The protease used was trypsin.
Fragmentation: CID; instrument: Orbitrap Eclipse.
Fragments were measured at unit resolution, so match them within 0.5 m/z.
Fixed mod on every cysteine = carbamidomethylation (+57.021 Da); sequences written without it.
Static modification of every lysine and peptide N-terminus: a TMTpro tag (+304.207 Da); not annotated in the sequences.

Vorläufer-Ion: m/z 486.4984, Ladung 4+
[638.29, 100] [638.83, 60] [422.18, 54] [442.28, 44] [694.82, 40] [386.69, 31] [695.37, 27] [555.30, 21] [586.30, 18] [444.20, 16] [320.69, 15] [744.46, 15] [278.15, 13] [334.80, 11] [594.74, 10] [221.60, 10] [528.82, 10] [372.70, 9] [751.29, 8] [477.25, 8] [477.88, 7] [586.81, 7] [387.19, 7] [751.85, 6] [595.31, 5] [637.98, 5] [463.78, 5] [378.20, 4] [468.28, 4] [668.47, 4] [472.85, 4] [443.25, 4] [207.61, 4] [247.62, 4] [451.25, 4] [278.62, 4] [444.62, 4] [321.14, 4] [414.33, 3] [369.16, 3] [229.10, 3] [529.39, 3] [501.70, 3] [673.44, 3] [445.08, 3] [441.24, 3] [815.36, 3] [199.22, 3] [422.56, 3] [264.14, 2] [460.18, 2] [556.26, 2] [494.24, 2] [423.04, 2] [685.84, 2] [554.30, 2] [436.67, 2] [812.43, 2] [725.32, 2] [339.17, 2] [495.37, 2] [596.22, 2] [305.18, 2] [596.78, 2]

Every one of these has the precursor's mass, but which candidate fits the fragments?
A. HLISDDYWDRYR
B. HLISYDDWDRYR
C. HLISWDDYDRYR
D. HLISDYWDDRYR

C.

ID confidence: confident, 99%
Assigned peaks:
- b1^2, 221.60
- b2^2, 278.15
- b3^2 or y7^3, 334.80
- y5^2, 386.69
- a1, 414.33
- b1, 442.28
- b1 13C, 443.25
- y6^2, 444.20
- y3-NH3, 477.25
- y3, 494.24
- b6^2, 528.82
- b2, 555.30
- b2 13C, 556.26
- y8^2, 594.74
- y9^2, 638.29
- b3, 668.47
- y10^2, 694.82
- y11^2, 751.29